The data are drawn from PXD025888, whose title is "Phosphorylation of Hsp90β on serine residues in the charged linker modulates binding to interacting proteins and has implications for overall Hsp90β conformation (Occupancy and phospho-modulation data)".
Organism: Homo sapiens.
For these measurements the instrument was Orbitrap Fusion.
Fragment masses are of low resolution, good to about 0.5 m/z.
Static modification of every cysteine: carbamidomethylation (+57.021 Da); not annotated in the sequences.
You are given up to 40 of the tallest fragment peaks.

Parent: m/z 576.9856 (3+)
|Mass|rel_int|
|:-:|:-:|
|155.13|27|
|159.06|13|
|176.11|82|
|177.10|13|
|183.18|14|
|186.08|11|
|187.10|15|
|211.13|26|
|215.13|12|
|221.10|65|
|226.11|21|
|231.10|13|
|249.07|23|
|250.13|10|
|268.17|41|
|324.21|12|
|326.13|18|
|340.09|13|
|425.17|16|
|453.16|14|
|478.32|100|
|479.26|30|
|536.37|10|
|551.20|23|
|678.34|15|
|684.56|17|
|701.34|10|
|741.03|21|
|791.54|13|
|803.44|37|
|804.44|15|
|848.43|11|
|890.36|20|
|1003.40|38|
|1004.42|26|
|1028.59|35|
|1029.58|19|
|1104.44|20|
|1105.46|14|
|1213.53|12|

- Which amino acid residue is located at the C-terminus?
  The residue is lysine (K).

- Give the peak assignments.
  y1 at 155.13, a2 at 221.10, b2-H2O at 231.10, b2 at 249.07, y2 at 268.17, y4 at 478.32, y4 iso1 at 479.26, y12 2+ at 684.56, b6 at 701.34, y13 2+ at 741.03, y14 2+ at 791.54, y7 at 803.44, y7 iso1 at 804.44, y9 at 1028.59, y9 iso1 at 1029.58

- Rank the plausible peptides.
  FTISDHPQPIDPLLK[Label:13C(6)15N(2)] (99%)

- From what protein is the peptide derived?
  Cullin-associated NEDD8-dissociated protein 1 (CAND1, Q86VP6), residues 991 to 1005.

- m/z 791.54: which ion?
  m/z 791.54 is assigned as y14 2+, that is, the last 14 residues (TISDHPQPIDPLLK), charge 2+.

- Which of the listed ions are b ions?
  b2 and b6.